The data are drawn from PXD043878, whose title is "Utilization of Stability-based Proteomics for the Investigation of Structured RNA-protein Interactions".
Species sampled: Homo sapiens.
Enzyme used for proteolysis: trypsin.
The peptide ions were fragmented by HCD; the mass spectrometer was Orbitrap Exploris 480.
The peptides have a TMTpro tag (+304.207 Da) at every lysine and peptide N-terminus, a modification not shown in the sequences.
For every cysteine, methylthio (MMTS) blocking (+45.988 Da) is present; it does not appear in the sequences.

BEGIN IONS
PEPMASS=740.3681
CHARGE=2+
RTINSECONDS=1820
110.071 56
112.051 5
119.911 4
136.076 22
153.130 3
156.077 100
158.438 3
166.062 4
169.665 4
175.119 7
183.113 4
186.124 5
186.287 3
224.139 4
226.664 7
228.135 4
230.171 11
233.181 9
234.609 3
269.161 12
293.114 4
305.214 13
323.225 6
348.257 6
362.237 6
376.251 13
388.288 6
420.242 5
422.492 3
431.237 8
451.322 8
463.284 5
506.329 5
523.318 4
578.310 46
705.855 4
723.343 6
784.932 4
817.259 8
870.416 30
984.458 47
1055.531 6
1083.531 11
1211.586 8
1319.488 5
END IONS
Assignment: GTDYENVQIH (confident, 99%)
Modified residues: only the fixed ones
Precursor mass error: -7.4 ppm
Matched intensity: 69%
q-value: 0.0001
Protein match: Chromosome alignment-maintaining phosphoprotein 1 (CHAMP1, Q96JM3)
Protein's organism: Homo sapiens
Cleavage: one end was not made by the enzyme
Ion assignments: 110.071 -> immonium H, 136.076 -> immonium Y, 156.077 -> y1, 228.135 -> internal-VQ, 269.161 -> y2, 293.114 -> internal-YE, 305.214 -> intact tag, 362.237 -> b1, 463.284 -> b2, 578.310 -> b3, 870.416 -> b5, 984.458 -> b6, 1055.531 -> a7, 1083.531 -> b7, 1211.586 -> b8